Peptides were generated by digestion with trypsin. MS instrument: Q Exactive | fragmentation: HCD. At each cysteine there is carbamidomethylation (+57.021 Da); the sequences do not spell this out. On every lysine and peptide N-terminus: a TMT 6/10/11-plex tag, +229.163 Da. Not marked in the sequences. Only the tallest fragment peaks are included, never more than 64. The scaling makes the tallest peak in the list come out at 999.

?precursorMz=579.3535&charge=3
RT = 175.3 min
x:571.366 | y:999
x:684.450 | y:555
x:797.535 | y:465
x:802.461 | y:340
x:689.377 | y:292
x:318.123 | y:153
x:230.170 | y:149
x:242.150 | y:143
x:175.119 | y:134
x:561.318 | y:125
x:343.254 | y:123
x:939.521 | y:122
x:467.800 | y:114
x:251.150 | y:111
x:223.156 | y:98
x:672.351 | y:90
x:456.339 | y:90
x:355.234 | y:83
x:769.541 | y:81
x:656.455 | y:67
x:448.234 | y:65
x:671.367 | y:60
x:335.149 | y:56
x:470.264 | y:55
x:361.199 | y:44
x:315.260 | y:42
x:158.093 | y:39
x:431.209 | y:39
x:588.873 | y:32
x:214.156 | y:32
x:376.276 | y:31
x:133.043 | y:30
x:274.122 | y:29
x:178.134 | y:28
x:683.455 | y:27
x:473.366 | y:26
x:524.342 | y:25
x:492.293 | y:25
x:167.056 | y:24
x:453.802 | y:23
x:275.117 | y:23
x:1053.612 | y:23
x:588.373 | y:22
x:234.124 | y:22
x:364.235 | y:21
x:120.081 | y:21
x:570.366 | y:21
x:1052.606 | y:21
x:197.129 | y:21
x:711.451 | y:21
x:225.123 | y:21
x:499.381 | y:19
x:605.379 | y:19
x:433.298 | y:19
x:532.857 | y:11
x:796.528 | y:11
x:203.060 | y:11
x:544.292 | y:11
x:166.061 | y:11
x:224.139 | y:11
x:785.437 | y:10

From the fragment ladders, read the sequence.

The precursor at m/z 579.3535, charge 3+, has a neutral mass of 1735.039 Da.

Start at 19.018 (water plus a proton) and follow the y series from the C-terminus:
y1 175.119: +156.101 = R
y2 335.149: +160.030 = C(+57.02)
y3 448.234: +113.085 = L/I
y4 561.318: +113.084 = L/I
y5 689.377: +128.059 = Q
y6 802.461: +113.084 = L/I
y7 939.521: +137.060 = H
y8 1052.606: +113.085 = L/I
MH+ exceeds the last y ion by 683.44, corresponding to a gap that this step does not resolve

The b series goes from the N-terminus, and its starting value is a proton (1.007):
b1 343.254: +342.247 = L/I with the terminal +229.16
b2 456.339: +113.085 = L/I
b3 571.366: +115.027 = D
b4 684.450: +113.084 = L/I
b5 797.535: +113.085 = L/I

The matched peptide is LLDLLHLQLICR, calculated mass 1735.038 Da. The masses do not tell L from I, so that choice is not read from the ladders.

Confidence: 0.99
Peak assignments:
* 571.37 = b3
* 684.45 = b4
* 797.54 = b5
* 802.46 = y6
* 689.38 = y5
* 318.12 = y2-NH3
* 230.17 = intact tag
* 242.15 = int LQ
* 175.12 = y1
* 561.32 = y4
* 343.25 = b1
* 939.52 = y7
* 467.80 = b6^2
* 251.15 = int LH
* 223.16 = int LH-CO
* 672.35 = y5-NH3
* 456.34 = b2
* 355.23 = int LQL
* 769.54 = a5
* 656.46 = a4
* 448.23 = y3
* 335.15 = y2
* 470.26 = y7^2
* 315.26 = a1
* 158.09 = y1-NH3
* 431.21 = y3-NH3
* 214.16 = int LQ-CO
* 133.04 = imm C(cam)
* 274.12 = int IC
* 524.34 = b7^2
* 492.29 = int LHLQ
* 1053.61 = y8 iso1
* 588.37 = b8^2
* 364.24 = int LLH
* 1052.61 = y8
* 544.29 = y4-NH3
* 785.44 = y6-NH3